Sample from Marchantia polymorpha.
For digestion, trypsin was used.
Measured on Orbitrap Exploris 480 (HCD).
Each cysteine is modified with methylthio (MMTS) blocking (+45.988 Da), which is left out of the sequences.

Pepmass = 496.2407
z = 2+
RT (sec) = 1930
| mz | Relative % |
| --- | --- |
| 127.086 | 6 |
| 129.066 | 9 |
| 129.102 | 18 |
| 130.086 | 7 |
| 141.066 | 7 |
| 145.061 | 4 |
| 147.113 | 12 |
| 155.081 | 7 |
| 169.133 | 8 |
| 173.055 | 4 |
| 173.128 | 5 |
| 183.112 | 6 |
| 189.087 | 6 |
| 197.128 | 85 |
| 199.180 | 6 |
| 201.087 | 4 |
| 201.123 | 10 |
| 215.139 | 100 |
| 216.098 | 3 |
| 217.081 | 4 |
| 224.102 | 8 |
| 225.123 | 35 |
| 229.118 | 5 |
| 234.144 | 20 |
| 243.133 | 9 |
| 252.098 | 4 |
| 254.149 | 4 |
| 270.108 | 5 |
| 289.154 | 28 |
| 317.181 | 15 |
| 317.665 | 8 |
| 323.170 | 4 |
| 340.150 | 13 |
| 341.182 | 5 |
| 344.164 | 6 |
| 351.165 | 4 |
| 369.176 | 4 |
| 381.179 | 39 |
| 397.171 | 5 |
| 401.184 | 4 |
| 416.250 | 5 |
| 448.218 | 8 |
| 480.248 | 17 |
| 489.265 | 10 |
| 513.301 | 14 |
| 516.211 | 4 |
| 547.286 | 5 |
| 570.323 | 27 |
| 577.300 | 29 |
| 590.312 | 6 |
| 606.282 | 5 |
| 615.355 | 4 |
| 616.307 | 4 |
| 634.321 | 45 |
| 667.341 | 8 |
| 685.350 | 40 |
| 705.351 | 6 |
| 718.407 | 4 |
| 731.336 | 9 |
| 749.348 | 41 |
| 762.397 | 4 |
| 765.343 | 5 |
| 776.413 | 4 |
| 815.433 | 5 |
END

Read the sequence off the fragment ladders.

At charge 2+, a precursor m/z of 496.2407 gives a neutral mass of 990.467 Da.

From the C-terminus, the y series, with water plus one proton (19.018) as its origin:
y1 147.113: +128.095 = K
y2 234.144: +87.031 = S
y3 381.179: +147.035 = M(+15.99)
y4 480.248: +99.069 = V
y5 577.300: +97.052 = P
y6 634.321: +57.021 = G
y7 749.348: +115.027 = D
What is left from the last y ion to MH+: 242.13 = possibly E + L/I, or K + N (order not shown)

Putting the steps together: <gap 242.13>DGPVM[+15.9949]SK. This is not a full sequence.

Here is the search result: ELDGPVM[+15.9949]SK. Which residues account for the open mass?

EL weighs 242.127, for the gap of 242.13.
Whole peptide: calculated 990.469 Da, measured 990.467.

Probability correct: 0.99
Peaks accounted for: y1 (147.11), y2 (234.14), y3 (381.18), y4 (480.25), y5 (577.30), y5 2+ (289.15), y6 (634.32), y6 2+ (317.67), y7 (749.35), b2 (243.13), y1-H2O (129.10), y1-NH3 (130.09), y3-CH4SO (317.18), y4-CH4SO (416.25), y5-CH4SO (513.30), y6-CH4SO (570.32), y6-H2O (616.31), y7-CH4SO (685.35), y7-H2O (731.34), b2-H2O (225.12), b3-H2O (340.15), b4-H2O (397.17), a2 (215.14), GP-CO internal (127.09), DG-CO internal (145.06), GP internal (155.08), PV-CO internal (169.13), DG internal (173.06), PV internal (197.13), LD-CO internal (201.12), LD internal (229.12), GPV internal (254.15), DGP internal (270.11), PVM[+15.9949] internal (344.16), DGPV internal (369.18), GPVM[+15.9949] internal (401.18)